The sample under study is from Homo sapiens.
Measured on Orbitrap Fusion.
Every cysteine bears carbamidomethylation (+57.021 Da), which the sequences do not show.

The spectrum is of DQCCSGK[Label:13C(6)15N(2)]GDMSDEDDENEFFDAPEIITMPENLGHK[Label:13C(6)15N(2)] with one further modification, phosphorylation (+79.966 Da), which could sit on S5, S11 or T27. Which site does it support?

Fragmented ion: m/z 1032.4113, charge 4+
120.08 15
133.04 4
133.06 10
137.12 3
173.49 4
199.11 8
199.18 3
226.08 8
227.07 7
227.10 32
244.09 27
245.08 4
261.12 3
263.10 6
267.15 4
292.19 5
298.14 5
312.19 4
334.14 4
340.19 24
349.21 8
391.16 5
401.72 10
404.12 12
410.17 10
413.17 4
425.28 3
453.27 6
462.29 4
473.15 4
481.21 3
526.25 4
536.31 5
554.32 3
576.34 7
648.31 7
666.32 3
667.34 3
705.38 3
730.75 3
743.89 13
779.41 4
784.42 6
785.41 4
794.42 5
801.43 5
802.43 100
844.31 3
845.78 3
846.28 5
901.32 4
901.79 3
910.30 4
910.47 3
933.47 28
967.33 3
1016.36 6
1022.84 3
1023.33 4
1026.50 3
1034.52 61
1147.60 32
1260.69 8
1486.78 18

Position of the modification: S11. Written out: DQCCSGK[Label:13C(6)15N(2)]GDMS[Phospho]DEDDENEFFDAPEIITMPENLGHK[Label:13C(6)15N(2)]. The assignment to S11 agrees with b7 at 844.31 and b9 at 1016.36, while the assignment to S5 does not. What is seen for y9 at 1034.52, y10 at 1147.60 and y13 at 1486.78 fits S11 and does not fit T27.

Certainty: very likely
Labelled peaks:
120.08 F immonium
133.04 C(cam) immonium
137.12 y1-H2O
199.11 internal PE-CO
226.08 b2-H2O
227.07 b2-NH3
227.10 internal PE
244.09 b2
245.08 internal DE
263.10 internal FD
292.19 y2
298.14 internal APE
334.14 internal FDA
340.19 internal PEI
349.21 y3
391.16 internal NEF
401.72 y7++
404.12 b3
410.17 internal FFD
413.17 internal DAPE
453.27 internal PEII
462.29 y4
481.21 internal FFDA
554.32 internal PEIIT
576.34 y5
648.31 internal PENLGH
705.38 y6
730.75 b13-H3PO4++
743.89 y13++
779.41 y14++
784.42 y7-H2O
785.41 y7-H2O iso1
802.43 y7
844.31 b7
845.78 b15-H3PO4++
846.28 b15-H3PO4++ iso1
910.30 b16-H3PO4++
910.47 y16++
933.47 y8
967.33 b17-H3PO4++
1016.36 b9
1034.52 y9
1147.60 y10
1260.69 y11
1486.78 y13